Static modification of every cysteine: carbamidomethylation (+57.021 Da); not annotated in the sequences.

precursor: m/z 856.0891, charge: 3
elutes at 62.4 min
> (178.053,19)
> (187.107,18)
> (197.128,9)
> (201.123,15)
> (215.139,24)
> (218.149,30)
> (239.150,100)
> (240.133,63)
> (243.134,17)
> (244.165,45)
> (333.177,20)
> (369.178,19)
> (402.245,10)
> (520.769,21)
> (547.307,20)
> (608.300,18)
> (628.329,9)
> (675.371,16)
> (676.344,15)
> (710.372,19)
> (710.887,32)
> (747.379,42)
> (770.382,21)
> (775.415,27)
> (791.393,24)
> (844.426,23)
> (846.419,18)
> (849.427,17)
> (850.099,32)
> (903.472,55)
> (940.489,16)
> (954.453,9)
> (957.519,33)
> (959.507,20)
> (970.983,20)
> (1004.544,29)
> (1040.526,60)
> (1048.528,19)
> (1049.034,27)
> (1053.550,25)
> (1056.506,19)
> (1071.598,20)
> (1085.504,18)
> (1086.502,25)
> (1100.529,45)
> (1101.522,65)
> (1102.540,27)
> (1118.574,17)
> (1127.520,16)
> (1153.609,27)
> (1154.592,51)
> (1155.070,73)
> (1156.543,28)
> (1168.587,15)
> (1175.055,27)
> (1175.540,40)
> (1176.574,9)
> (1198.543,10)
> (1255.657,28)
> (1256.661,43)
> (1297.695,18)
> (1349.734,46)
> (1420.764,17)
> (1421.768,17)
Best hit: QKPDGVFQ(deam)EDAPVIHQEMIGGLR isolated at M+1 - low; Q(deam)KPDGVFQ(deam)EDAPVIHQEMIGGLR - very low
The 1 Da shift has two readings: isotope or deamidation.
Species: Homo sapiens
Peaks accounted for for the leading candidate: y4 402.245, y7 775.415, y8 903.472, y9 1040.526, y9(2+) 520.769, y10 1153.609, y12 1349.734, y12(2+) 675.371, y13 1420.764, y13(2+) 710.887, y17(2+) 970.983, y19(2+) 1049.034, y21(2+) 1155.070, y21(3+) 770.382, b2-18 239.150, b2-17 240.133, b6-17 608.300, b10-18 1127.520, b11-18 1198.543, b20-17(2+) 1102.540, parent-17(3+) 850.099, internal PDGV 369.178, y13 iso1 1421.768

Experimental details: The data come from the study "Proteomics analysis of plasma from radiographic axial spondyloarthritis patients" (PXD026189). The sample derives from Homo sapiens. The peptides come from proteins digested with trypsin. Instrument: Q Exactive HF.